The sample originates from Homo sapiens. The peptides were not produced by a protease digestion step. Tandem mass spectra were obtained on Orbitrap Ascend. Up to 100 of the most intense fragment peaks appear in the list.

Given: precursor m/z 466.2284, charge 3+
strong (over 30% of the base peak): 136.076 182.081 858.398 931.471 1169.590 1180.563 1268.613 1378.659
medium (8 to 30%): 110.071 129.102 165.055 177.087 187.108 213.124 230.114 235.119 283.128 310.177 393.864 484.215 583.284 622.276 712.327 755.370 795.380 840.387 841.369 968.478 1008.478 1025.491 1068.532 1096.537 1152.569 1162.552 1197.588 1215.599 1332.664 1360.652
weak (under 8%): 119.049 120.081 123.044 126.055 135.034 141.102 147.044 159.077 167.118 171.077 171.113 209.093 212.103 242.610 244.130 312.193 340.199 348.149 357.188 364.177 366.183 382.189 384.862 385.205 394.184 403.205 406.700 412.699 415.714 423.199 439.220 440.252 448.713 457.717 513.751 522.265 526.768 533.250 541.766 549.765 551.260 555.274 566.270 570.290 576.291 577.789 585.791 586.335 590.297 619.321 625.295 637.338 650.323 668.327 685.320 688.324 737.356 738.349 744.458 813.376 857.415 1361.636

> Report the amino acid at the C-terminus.
Tyrosine, Y.

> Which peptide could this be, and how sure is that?
QSERVEEKGATY
Estimated confidence: very high
Lower-ranked matches: nothing close

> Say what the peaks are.
imm(Y) 136.076, y1 182.081, y11 1268.613, b7 858.398, b7-NH3 841.369, b11-H2O 1197.588, int. GAT 230.114, b4-NH3 484.215, b6-NH3 712.327, b10-H2O 1096.537, b8-H2O 968.478, b5-NH3 583.284, b11 1215.599, y2 283.128, b7-H2O 840.387, int. GAT-H2O 212.103, y6-H2O 650.323, b9^2 522.265, y9^2 526.768, y6 668.327, b4-NH3^2 242.610, b9-NH3^2 513.751

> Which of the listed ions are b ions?
b7, b9 and b11.